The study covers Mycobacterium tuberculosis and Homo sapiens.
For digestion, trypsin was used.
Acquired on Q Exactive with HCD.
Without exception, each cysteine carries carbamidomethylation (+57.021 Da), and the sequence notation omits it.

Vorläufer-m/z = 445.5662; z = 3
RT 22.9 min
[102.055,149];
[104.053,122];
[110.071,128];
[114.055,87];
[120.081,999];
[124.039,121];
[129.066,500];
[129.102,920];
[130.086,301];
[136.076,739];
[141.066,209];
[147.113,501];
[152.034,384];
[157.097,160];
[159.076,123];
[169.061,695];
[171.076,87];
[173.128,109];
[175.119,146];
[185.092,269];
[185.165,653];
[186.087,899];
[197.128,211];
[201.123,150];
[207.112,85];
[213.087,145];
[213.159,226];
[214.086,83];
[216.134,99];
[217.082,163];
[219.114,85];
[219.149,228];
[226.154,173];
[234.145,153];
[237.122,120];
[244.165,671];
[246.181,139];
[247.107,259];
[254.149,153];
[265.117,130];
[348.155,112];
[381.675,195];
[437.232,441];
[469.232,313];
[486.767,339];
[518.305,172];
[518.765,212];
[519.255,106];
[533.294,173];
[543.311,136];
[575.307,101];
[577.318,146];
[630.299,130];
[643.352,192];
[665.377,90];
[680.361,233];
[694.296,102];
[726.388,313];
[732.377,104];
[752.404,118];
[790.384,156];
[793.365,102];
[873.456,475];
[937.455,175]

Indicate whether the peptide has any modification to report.
Yes, the peptide is modified: oxidation on M6.

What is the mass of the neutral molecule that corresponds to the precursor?
1333.677 Da. Working: subtract the proton mass 1.00728 from the m/z, then multiply by 3.

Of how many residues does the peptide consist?
The peptide has 11 residues.

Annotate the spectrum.
y1 = 147.11; y2 = 244.17; y5 = 643.35; y6 = 790.38; y7 = 937.46; y7++ = 469.23; y8++ = 518.77; y9++ = 575.31; b2 = 186.09; y1-H2O = 129.10; y1-NH3 = 130.09; y2-H2O = 226.15; y6-CH4SO = 726.39; y7-CH4SO = 873.46; y7-CH4SO++ = 437.23; y8-CH4SO++ = 486.77; y9-CH4SO++ = 543.31; b2-NH3 = 169.06; imm. E = 102.06; imm. M = 104.05; imm. F = 120.08

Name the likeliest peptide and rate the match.
  GQIVFM[Oxidation]NREPK 99%